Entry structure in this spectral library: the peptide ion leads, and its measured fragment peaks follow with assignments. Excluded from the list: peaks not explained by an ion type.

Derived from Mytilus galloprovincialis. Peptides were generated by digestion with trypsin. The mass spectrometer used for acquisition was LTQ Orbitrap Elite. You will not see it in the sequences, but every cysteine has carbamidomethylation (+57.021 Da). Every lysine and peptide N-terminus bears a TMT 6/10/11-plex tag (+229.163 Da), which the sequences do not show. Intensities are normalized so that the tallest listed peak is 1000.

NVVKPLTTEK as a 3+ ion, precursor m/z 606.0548
(230.170,1000) (cleaved tag)
(316.219,80) (a1+)
(344.214,171) (b1+)
(376.276,204) (y1+)
(415.286,103) (a2+)
(443.282,139) (b2+)
(505.318,52) (y2+)
(542.350,203) (b3+)
(689.400,36) (y4-H2O+)
(707.415,170) (y4+)
(820.497,126) (y5+)
(899.605,38) (b4+)
(917.552,813) (y6+)
(1274.802,44) (y7+)
Estimated confidence: 0.99

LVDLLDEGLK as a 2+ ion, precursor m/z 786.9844
(230.170,825) (cleaved tag)
(315.260,456) (a1+)
(343.254,476) (b1+)
(376.276,322) (y1+)
(442.322,230) (b2+)
(557.349,1000) (b3+)
(675.425,459) (y4+)
(898.537,240) (b6+)
(1230.714,317) (y9+)
Estimated confidence: 0.95

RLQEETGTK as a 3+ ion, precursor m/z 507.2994
(101.070,97) (immonium Q)
(102.055,417) (immonium E)
(230.170,881) (cleaved tag)
(259.163,94) (y3-NH3++)
(376.275,635) (y1+)
(386.269,123) (b1+)
(477.322,357) (y2+)
(482.329,426) (b2-NH3+)
(499.354,318) (b2+)
(534.344,1000) (y3+)
(610.386,552) (b3-NH3+)
(635.391,923) (y4+)
(728.456,120) (a4+)
(739.427,630) (b4-NH3+)
(746.422,108) (y5-H2O+)
(756.452,124) (b4+)
(764.433,481) (y5+)
(868.469,317) (b5-NH3+)
(885.494,354) (b5+)
(1043.556,144) (b7+)
(1144.606,177) (b8+)
Estimated confidence: 0.99

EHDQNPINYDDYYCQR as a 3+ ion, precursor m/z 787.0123
(136.076,250) (immonium Y)
(175.119,162) (y1+)
(230.171,249) (cleaved tag)
(496.275,168) (b2+)
(611.299,406) (b3+)
(789.338,245) (y5+)
(853.404,294) (b5+)
(1296.496,1000) (y9+)
(1409.584,196) (y10+)
Estimated confidence: 0.99